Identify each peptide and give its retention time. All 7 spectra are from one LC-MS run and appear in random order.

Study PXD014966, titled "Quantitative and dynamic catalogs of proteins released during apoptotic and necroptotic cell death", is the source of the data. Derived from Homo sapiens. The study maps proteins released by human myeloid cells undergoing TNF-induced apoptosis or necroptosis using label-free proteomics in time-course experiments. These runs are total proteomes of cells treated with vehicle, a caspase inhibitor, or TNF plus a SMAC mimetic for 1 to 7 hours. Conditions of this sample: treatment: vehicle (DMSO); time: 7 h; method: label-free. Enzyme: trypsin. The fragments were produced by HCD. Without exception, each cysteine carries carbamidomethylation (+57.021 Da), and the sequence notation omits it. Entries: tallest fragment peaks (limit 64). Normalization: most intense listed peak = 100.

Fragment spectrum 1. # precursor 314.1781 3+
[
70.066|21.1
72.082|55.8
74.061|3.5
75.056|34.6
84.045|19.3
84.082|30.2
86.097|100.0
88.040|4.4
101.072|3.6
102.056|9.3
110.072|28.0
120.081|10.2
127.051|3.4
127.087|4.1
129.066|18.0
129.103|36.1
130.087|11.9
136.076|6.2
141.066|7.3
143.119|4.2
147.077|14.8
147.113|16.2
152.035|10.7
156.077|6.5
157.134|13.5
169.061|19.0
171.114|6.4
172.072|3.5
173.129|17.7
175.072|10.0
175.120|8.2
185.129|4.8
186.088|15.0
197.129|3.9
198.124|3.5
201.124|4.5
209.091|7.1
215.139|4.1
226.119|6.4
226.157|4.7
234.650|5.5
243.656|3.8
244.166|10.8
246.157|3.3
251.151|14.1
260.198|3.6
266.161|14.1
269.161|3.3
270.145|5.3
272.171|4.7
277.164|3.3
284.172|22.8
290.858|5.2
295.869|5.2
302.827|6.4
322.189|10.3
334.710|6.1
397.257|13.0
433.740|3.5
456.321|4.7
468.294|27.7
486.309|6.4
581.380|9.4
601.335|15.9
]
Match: GQSSLALHK - 0.99
Peak identities: 147.113 is y1 | 74.061 is y1++ | 284.172 is y2 | 397.257 is y3 | 468.294 is y4 | 234.650 is y4++ | 581.380 is y5 | 334.710 is y6++ | 186.088 is b2 | 129.103 is y1-H2O | 130.087 is y1-NH3 | 266.161 is y2-H2O | 433.740 is y8-NH3++ | 169.061 is b2-NH3 | 322.189 is int. ALH | 84.045 is imm(Q-NH3) | 84.082 is imm(K-NH3) | 86.097 is imm(L/I) | 101.072 is imm(Q) | 110.072 is imm(H)
tR = 17.3 min

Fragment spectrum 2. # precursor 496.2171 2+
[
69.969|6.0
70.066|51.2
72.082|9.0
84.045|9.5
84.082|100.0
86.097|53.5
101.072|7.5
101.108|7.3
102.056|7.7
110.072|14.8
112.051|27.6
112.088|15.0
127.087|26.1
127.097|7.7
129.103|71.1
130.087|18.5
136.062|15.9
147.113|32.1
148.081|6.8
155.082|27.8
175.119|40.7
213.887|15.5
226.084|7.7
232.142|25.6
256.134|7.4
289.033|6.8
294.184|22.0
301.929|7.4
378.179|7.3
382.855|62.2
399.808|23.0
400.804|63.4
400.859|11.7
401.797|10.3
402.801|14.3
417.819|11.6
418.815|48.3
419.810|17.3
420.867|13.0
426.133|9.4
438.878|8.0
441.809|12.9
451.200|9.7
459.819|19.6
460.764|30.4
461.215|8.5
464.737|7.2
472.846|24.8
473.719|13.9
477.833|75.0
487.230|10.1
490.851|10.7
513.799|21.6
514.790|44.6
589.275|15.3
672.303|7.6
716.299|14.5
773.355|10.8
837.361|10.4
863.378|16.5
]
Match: GPTM[Oxidation]QNDGR - 0.99
Peak identities: 175.119 is y1 | 232.142 is y2 | 461.215 is y4 | 589.275 is y5 | 837.361 is y7 | 155.082 is b2 | 256.134 is b3 | 127.087 is a2 | 70.066 is imm(P) | 84.045 is imm(Q-NH3) | 101.072 is imm(Q) | 112.088 is imm(R-NH3)
tR = 6.2 min

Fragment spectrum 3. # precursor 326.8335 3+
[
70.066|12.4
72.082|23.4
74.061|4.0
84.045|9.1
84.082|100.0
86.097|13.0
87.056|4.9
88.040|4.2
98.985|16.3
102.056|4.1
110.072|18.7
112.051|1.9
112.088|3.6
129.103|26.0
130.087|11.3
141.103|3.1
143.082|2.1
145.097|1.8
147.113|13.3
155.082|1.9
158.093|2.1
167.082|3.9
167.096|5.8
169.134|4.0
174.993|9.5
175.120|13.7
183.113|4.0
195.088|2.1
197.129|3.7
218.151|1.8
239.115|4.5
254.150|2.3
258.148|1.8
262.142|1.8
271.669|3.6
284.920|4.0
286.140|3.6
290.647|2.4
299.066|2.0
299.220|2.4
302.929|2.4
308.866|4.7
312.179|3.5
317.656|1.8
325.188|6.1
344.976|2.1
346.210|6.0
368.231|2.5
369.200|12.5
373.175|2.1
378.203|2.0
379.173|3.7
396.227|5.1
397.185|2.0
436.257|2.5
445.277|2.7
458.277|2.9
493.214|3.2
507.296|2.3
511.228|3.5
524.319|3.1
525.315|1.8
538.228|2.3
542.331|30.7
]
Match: HTASNVGHR - 0.99
Peak identities: 175.120 is y1 | 312.179 is y2 | 369.200 is y3 | 239.115 is b2 | 397.185 is b4 | 511.228 is b5 | 158.093 is y1-NH3 | 379.173 is b4-H2O | 493.214 is b5-H2O | 72.082 is imm(V) | 74.061 is imm(T) | 87.056 is imm(N) | 110.072 is imm(H) | 112.088 is imm(R-NH3)
tR = 1.1 min

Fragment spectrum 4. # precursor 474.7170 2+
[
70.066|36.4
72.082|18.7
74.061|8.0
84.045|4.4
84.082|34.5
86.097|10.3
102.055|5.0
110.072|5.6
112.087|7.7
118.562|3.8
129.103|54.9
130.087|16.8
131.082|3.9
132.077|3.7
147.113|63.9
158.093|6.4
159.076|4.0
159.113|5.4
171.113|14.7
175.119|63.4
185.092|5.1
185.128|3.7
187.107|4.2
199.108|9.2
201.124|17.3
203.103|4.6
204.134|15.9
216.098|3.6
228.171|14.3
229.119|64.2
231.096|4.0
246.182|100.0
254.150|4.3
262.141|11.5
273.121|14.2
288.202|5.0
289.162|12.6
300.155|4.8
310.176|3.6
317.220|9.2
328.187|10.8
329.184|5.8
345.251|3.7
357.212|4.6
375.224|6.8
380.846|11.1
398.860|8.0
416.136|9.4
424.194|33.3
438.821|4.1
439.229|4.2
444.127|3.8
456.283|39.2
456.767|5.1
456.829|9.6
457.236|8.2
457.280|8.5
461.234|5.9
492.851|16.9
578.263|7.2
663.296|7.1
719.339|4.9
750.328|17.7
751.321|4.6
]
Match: TPSSDAQDK - 0.99
Peak identities: 147.113 is y1 | 262.141 is y2 | 461.234 is y4 | 663.296 is y6 | 750.328 is y7 | 424.194 is y8++ | 199.108 is b2 | 129.103 is y1-H2O | 130.087 is y1-NH3 | 74.061 is a1 | 171.113 is a2 | 70.066 is imm(P) | 84.045 is imm(Q-NH3) | 84.082 is imm(K-NH3)
tR = 4.7 min

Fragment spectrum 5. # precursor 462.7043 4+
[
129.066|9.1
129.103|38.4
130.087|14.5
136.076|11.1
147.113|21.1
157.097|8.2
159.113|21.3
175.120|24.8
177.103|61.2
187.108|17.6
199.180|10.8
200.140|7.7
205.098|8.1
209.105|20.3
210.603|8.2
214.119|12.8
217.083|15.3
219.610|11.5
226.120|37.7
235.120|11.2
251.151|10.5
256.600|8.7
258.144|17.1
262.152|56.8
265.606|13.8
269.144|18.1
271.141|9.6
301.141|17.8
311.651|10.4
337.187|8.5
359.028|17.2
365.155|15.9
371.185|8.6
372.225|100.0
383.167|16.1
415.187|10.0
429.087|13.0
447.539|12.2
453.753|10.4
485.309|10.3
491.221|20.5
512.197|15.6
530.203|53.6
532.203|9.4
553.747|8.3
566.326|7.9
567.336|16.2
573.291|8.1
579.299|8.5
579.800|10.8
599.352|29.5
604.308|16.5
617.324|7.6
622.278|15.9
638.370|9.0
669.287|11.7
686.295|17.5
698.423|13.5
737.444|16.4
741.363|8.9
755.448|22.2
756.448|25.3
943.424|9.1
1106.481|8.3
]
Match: GFTDSPHYSDHLNDSR - 0.99
Peak identities: 175.120 is y1 | 262.152 is y2 | 491.221 is y4 | 604.308 is y5 | 741.363 is y6 | 371.185 is y6++ | 943.424 is y8 | 1106.481 is y9 | 553.747 is y9++ | 622.278 is y10++ | 415.187 is y10+++ | 447.539 is y11+++ | 205.098 is b2 | 177.103 is a2 | 136.076 is imm(Y)
Further peaks fit a co-eluting peptide: AHSSM[Oxidation]VGVNLPQK, 3+, precursor 461.91. Ions: 147.113 is y1 | 209.105 is b2 | 372.225 is y3 | 383.167 is b4 | 485.309 is y4 | 530.203 is b5 | 599.352 is y5 | 686.295 is b7 | 698.423 is y6 | 755.448 is y7
tR = 31.3 min

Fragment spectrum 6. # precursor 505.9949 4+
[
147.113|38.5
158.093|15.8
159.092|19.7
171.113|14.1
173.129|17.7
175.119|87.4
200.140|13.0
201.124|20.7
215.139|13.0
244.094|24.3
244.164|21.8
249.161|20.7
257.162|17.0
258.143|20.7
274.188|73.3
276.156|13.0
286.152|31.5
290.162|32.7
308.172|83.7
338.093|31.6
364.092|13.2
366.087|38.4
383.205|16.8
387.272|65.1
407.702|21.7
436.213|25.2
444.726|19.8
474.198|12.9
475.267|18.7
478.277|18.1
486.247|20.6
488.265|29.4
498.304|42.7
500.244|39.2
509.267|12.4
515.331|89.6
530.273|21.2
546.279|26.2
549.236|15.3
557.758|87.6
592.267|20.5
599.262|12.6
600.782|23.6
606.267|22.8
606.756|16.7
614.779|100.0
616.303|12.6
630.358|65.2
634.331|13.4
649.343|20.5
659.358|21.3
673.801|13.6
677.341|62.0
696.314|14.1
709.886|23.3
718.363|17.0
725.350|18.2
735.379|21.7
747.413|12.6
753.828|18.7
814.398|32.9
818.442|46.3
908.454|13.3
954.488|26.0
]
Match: REPFFHGQDNYDQLVR - 0.99
Peak identities: 175.119 is y1 | 274.188 is y2 | 387.272 is y3 | 515.331 is y4 | 630.358 is y5 | 286.152 is b2 | 383.205 is b3 | 530.273 is b4 | 677.341 is b5 | 814.398 is b6 | 407.702 is b6++ | 436.213 is b7++ | 500.244 is b8++ | 557.758 is b9++ | 614.779 is b10++ | 696.314 is b11++ | 753.828 is b12++ | 158.093 is y1-NH3 | 257.162 is y2-NH3 | 498.304 is y4-NH3 | 606.267 is b10-NH3++ | 649.343 is a5 | 244.094 is int. QD
tR = 51.4 min

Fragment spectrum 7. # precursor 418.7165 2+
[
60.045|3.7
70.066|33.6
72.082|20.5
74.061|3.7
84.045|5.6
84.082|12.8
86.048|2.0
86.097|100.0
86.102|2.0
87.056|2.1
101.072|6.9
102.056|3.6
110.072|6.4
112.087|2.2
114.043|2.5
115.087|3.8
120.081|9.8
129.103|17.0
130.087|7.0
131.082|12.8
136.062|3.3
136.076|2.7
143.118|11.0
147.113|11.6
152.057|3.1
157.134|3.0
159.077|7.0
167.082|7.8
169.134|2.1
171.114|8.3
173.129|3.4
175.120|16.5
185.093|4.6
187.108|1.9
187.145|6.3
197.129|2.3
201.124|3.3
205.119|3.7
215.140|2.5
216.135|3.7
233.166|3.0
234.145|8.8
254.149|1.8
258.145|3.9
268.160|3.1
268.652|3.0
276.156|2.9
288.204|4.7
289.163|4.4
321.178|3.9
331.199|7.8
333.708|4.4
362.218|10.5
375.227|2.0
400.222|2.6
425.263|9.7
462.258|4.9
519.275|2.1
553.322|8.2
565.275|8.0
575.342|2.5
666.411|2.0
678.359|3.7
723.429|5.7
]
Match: EMLSVEK isolated at M+1 - 0.85; or SALFENR - 0.10
Peak identities, assuming the first: 147.113 is y1 | 276.156 is y2 | 375.227 is y3 | 462.258 is y4 | 575.342 is y5 | 129.103 is y1-H2O | 130.087 is y1-NH3 | 258.145 is y2-H2O | 102.056 is a1 | 60.045 is imm(S) | 72.082 is imm(V) | 84.045 is imm(E-H2O) | 84.082 is imm(K-NH3) | 86.097 is imm(L/I)
Further peaks fit a co-eluting peptide: LGLQHLR, 2+, precursor 418.76. Ions: 171.114 is b2 | 175.120 is y1 | 288.204 is y2 | 425.263 is y3 | 553.322 is y4 | 666.411 is y5 | 723.429 is y6
tR = 29.2 min